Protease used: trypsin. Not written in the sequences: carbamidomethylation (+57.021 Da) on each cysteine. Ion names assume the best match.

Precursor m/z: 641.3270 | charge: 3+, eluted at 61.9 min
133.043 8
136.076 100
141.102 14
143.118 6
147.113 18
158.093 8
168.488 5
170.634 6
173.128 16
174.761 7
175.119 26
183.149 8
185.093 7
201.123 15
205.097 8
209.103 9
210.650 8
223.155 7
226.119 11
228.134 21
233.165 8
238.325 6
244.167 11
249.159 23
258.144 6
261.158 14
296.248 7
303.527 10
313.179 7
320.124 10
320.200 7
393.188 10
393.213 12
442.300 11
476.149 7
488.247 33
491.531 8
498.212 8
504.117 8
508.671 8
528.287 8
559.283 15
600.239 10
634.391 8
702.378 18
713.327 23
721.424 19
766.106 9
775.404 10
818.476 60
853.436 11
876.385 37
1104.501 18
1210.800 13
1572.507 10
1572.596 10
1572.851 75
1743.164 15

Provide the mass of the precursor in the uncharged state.
Taking the proton mass 1.00728 off the m/z and then multiplying by 3 gives 1920.959 Da.

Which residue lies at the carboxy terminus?
K, lysine.

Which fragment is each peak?
136.076 -> immonium Y, 818.476 -> y(7), 876.385 -> b(7), 713.327 -> b(6), 721.424 -> y(6), 147.113 -> y(1), 1104.501 -> b(9), 244.167 -> y(4)++, 600.239 -> b(5), 634.391 -> y(5), 205.097 -> b(2)

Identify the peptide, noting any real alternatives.
FGEEHLYIDPSFVQIK
Certainty: near certain
Close rivals: none

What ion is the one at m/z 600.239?
m/z 600.239 is due to b(5), that is, the first 5 residues (FGEEH), charge 1+.